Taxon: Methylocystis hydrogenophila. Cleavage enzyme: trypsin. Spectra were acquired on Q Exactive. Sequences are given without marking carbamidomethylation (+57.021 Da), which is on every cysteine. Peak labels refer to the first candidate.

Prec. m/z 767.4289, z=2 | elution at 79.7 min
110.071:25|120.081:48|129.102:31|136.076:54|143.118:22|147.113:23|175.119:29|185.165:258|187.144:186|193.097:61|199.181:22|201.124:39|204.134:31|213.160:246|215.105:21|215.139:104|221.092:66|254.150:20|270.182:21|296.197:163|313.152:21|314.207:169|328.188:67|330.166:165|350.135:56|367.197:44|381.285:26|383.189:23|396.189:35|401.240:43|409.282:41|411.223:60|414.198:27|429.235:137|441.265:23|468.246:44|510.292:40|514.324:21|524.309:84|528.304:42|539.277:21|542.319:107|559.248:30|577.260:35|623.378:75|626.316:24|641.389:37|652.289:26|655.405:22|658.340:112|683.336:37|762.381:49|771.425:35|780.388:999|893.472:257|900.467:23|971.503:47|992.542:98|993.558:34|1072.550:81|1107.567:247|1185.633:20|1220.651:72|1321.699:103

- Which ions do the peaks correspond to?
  {"y1": 147.113, "y2": 204.134, "y3": 367.197, "y4": 468.246, "y5": 539.277, "y6": 626.316, "y7": 683.336, "y8": 780.388, "y9": 893.472, "y10": 992.542, "y11": 1107.567, "y12": 1220.651, "y13": 1321.699, "b2": 213.160, "b3": 314.207, "b5": 542.319, "b6": 641.389, "y1-H2O": 129.102, "y8-H2O": 762.381, "b3-H2O": 296.197, "b4-H2O": 409.282, "b5-H2O": 524.309, "b6-H2O": 623.378, "a2": 185.165, "a5": 514.324, "int(TI-CO)": 187.144, "int(YG-CO)": 193.097, "int(VT)": 201.124, "int(TI)": 215.139, "int(YG)": 221.092, "int(PGSA)": 313.152, "int(IDV)": 328.188, "int(TID)": 330.166, "int(PGSAT)": 414.198, "int(VTID)": 429.235, "int(PGSATY)": 577.260, "imm Y": 136.076}

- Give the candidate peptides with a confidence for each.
  LVTIDVIPGSATYGK
Estimated probability: 0.99
Lower-ranked matches: none

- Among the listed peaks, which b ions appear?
  b2, b3, b5 and b6.